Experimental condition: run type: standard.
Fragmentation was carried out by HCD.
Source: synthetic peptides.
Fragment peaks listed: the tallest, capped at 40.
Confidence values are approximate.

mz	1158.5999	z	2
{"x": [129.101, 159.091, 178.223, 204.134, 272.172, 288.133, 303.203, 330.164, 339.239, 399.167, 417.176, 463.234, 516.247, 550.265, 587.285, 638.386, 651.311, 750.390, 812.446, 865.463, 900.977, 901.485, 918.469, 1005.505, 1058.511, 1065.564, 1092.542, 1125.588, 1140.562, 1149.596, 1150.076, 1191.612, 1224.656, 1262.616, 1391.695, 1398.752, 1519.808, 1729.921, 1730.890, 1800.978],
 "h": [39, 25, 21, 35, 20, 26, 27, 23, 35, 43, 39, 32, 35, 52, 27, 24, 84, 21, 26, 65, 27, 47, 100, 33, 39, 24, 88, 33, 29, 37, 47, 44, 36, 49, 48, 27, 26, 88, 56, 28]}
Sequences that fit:
- WTEVAPLKEAVSSPAVTSC(+57.02)VGK: confident
Formula: C102H166N26O33S
Explained intensity: 88%
Bond coverage: 18 of 21
Annotation:
204.134	y2
303.203	y3
463.234	y4
550.265	y5
651.311	y6
750.390	y7
918.469	y9
1005.505	y10
1092.542	y11
1191.612	y12
1262.616	y13
1391.695	y14
1519.808	y15
1729.921	y17
865.463	y17++
1800.978	y18
900.977	y18++
1065.564	y21++
288.133	b2
417.176	b3
516.247	b4
587.285	b5
1125.588	b10
1224.656	b11
1398.752	b13
129.101	y1-H2O
399.167	b3-H2O
1149.596	prec-H2O++
1150.076	prec-NH3++
330.164	int. TEV
339.239	int. PLK
638.386	int. PLKEAV
159.091	Imm-W
901.485	y18++ M+1